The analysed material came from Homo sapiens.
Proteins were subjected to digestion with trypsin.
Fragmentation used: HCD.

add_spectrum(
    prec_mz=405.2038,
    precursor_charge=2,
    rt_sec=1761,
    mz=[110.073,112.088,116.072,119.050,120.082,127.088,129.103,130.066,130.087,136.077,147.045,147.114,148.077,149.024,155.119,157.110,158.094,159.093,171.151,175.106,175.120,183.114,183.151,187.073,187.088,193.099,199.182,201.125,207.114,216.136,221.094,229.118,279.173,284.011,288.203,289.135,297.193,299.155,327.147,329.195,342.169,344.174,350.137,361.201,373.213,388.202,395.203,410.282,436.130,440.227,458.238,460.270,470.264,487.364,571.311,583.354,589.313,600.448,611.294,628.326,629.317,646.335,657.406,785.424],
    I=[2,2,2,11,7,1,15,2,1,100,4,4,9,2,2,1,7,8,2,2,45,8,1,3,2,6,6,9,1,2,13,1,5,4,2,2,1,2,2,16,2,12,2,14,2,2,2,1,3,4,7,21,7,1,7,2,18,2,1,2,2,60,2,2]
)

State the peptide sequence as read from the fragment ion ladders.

Since the precursor at m/z 405.2038 has charge 2+, its neutral mass is 808.393 Da.

y ions read from the C-terminal end; the starting point is water plus a proton (19.018):
y1 175.120: +156.102 = R
y2 361.201: +186.081 = W
y3 460.270: +99.069 = V
y4 589.313: +129.043 = E
y5 646.335: +57.022 = G
MH+ minus the last y ion: 163.07 = Y

Series: b; read from: N-terminus; start: a proton (1.007):
b2 221.094: +220.087 = a gap consistent with G + Y
b3 350.137: +129.043 = E
Step from the final b ion to the whole peptide (MH+ - H2O): 441.25 = an unread stretch

The spectrum is assigned to YGEVWR, calculated mass 808.387 Da.

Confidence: 98%
Assignments:
m/z 136.08: imm Y
m/z 646.34: y5
m/z 175.12: y1
m/z 460.27: y3
m/z 589.31: y4
m/z 361.20: y2
m/z 221.09: b2
m/z 344.17: y2-NH3
m/z 201.13: int. EV-CO
m/z 159.09: imm W
m/z 158.09: y1-NH3
m/z 193.10: a2
m/z 187.07: int. GE
m/z 628.33: y5-H2O
m/z 350.14: b3
m/z 112.09: imm R-NH3
m/z 157.11: y1-H2O
m/z 229.12: int. EV